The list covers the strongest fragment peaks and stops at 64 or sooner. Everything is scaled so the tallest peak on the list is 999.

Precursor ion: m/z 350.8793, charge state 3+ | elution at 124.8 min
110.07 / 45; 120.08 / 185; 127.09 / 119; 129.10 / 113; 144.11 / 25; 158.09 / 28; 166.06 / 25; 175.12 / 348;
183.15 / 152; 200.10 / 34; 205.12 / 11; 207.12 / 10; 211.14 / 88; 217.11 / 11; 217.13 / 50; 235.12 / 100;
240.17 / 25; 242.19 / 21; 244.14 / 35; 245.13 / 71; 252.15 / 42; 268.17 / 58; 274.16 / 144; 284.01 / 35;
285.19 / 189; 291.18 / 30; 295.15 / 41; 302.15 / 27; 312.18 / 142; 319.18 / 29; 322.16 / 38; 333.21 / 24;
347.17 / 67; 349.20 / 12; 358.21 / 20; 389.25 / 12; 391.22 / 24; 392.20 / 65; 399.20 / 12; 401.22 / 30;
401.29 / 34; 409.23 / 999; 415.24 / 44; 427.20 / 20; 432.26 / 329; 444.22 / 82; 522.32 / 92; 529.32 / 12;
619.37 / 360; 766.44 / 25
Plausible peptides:
- [Carbamyl]-IKFPLPHR [99%]
PTMs: carbamylation on the N-terminus; Molecular formula: C50H79N15O10; Monoisotopic mass: 1049.6134 Da; Error: +2.5 ppm; Bonds covered: 6 of 7; Species: Homo sapiens; Precursor neutral mass: 1049.616 Da
Explained peaks:
175.12: y1
312.18: y2
409.23: y3
205.12: y3²⁺
522.32: y4
619.37: y5
766.44: y6
285.19: b2
432.26: b3
529.32: b4
158.09: y1-NH3
295.15: y2-NH3
391.22: y3-H2O
392.20: y3-NH3
268.17: b2-NH3
415.24: b3-NH3
129.10: a1
183.15: PL-CO internal
207.12: PH-CO internal
211.14: PL internal
217.13: FP-CO internal
235.12: PH internal
245.13: FP internal
358.21: FPL internal
110.07: Imm-H
120.08: Imm-F

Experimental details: Sample species: Homo sapiens. Experimental condition: strain: HEK293T; material: cells; method: Q Exactive, data-dependent MS/MS. Protein digestion was performed with trypsin. MS2 fragmentation method: HCD.